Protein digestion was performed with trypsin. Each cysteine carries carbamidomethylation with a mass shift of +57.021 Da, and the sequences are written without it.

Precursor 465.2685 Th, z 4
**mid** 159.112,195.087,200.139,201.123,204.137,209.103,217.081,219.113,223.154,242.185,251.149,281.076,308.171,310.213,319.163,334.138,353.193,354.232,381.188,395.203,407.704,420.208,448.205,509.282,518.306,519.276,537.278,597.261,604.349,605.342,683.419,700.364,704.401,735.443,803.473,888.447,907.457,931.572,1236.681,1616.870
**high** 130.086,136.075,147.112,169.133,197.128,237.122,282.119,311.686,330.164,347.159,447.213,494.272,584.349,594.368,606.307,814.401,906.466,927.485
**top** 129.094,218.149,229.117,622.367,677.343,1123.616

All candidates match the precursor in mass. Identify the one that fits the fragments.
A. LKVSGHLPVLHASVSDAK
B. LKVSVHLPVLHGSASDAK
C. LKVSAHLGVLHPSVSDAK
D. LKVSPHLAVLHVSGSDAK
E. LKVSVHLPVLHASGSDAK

Candidate A. Matched b and y ions by option: 17 for A, 5 for B, 7 for C, 5 for D and 5 for E.

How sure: 99%
Annotated peaks: 218.15 (y2) | 1123.62 (y11) | 622.37 (b6) | 677.34 (y7) | 927.49 (y9) | 814.40 (y8) | 594.37 (a6) | 606.31 (y6) | 147.11 (y1) | 197.13 (int. PV) | 169.13 (int. PV-CO) | 130.09 (y1-NH3) | 311.69 (b6^2) | 282.12 (int. SGH) | 381.19 (int. VSGH) | 395.20 (int. SGHL) | 201.12 (y2-NH3) | 407.70 (y8^2) | 251.15 (int. HL) | 420.21 (y4) | 200.14 (y2-H2O) | 518.31 (int. PVLHA) | 519.28 (y5) | 605.34 (b6-NH3) | 1616.87 (y16) | 310.21 (int. LPV) | 931.57 (b9) | 1236.68 (y12) | 242.19 (b2) | 735.44 (b7) | 223.15 (int. HL-CO) | 209.10 (int. HA) | 195.09 (int. GH) | 308.17 (int. GHL) | 604.35 (b6-H2O)